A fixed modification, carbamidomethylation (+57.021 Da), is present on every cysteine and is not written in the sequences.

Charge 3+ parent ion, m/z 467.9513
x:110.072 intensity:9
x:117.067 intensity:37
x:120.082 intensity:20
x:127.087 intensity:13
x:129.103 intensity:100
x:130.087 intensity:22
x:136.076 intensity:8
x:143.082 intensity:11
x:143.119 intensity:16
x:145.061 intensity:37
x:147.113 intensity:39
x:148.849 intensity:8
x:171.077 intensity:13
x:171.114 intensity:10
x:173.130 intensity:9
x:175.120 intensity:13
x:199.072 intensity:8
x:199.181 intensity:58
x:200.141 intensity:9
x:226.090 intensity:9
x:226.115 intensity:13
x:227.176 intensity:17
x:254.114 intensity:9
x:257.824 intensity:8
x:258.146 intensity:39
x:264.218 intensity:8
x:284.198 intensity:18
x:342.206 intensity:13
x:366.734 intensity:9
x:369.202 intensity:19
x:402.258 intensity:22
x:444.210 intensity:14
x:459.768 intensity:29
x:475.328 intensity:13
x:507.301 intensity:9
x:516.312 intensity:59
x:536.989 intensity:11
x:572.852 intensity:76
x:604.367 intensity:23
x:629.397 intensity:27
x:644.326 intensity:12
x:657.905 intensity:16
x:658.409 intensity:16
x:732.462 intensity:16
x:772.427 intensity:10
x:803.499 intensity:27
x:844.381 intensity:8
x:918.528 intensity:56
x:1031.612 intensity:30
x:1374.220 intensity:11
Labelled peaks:
- y1+ +K, 147.113
- y4+ +SLK, 475.328
- y5+ +E, 604.367
- y6+ +K, 732.462
- y6++, 366.734
- y7+ +A, 803.499
- y7++, 402.258
- y8+ +D, 918.528
- y8++, 459.768
- y9+ +L, 1031.612
- y9++, 516.312
- y10++ +L, 572.852
- y11++ +L, 629.397
- y12++ +G, 657.905
- b2+ +SG, 145.061
- b3+ +L, 258.146
- y1-H2O+, 129.103
- y1-NH3+, 130.087
- y9-H2O++, 507.301
- a2+, 117.067
- int GL-CO, 143.119
- int GL, 171.114
- int LL-CO, 199.181
- int AK, 200.141
- int LL, 227.176
- int GLL, 284.198
- int LLD, 342.206
- int DAKE, 444.210
- y12++ M+1, 658.409
Potential peptides: {"SGLLLDAKESLKK": "near certain, 99%"}
Theoretical neutral mass: 1400.8239 Da
Protein match: Junctophilin (JPH1, A0A6J0TAR7)
Neutral mass: 1400.832 Da

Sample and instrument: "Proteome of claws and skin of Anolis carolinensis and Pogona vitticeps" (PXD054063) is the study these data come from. Species in the dataset: Anolis carolinensis and Pogona vitticeps. Experimental condition: material: back skin. Digestion was done with trypsin. Fragmentation was carried out by HCD, with Orbitrap Exploris 480 as the instrument.